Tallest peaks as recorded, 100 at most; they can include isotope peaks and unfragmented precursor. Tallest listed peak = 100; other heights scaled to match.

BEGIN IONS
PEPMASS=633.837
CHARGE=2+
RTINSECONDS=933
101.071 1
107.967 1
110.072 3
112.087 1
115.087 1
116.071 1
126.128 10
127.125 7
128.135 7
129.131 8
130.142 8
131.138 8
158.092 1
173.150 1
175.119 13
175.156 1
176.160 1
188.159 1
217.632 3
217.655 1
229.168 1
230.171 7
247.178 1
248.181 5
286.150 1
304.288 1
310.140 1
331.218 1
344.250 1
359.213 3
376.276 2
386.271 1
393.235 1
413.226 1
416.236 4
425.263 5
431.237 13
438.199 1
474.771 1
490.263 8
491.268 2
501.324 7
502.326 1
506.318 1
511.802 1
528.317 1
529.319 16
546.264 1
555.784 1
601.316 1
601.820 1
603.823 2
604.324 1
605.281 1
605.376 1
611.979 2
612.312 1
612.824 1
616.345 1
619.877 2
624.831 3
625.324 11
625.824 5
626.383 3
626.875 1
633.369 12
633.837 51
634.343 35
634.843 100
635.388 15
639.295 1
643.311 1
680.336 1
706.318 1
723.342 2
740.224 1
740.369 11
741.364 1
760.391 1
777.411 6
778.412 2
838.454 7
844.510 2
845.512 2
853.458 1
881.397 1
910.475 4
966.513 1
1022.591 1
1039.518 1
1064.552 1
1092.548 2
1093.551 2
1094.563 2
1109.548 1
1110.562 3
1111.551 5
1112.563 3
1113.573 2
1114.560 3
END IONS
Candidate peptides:
1. (tmt)-RFEDVSER [98%]
Modified residues: a TMT 6/10/11-plex tag on the N-terminus; Formula: C51[13C]4H88N15[15N]O18; Calculated mass: 1265.6567 Da; Intensity explained: 42%; Backbone bonds with an ion: 4 of 7; Neutral mass: 1265.659 Da
Peak annotations:
- Imm-R-NH3, 112.087
- reporter ion, 126.128
- reporter ion, 127.125
- reporter ion, 128.135
- reporter ion, 129.131
- reporter ion, 130.142
- reporter ion, 131.138
- y1-NH3, 158.092
- y1, 175.119
- tag ion, 230.171
- y2-H2O, 286.150
- b1, 386.271
- y4, 490.263
- y4 isotope, 491.268
- y5, 605.281
- precursor-H2O 2+, 624.831
- precursor-NH3 2+, 625.324
- precursor-NH3 2+ isotope, 625.824
- precursor 2+, 633.837
- precursor 2+ isotope, 634.343
- b4-NH3, 760.391
- b4, 777.411
- b4 isotope, 778.412
- y7, 881.397
- a7, 1064.552
- b7, 1092.548
- b7 isotope, 1093.551
- b7 2nd isotope, 1094.563

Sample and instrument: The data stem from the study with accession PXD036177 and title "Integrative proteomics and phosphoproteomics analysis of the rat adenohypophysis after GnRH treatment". Sample origin: Rattus norvegicus. Conditions of this sample: material: adenohypophysis; multiplexed conditions: negative control and GnRH (gonadorelin) treated. Protease: trypsin. Peptides were fragmented with HCD and the spectra were recorded on Q Exactive HF.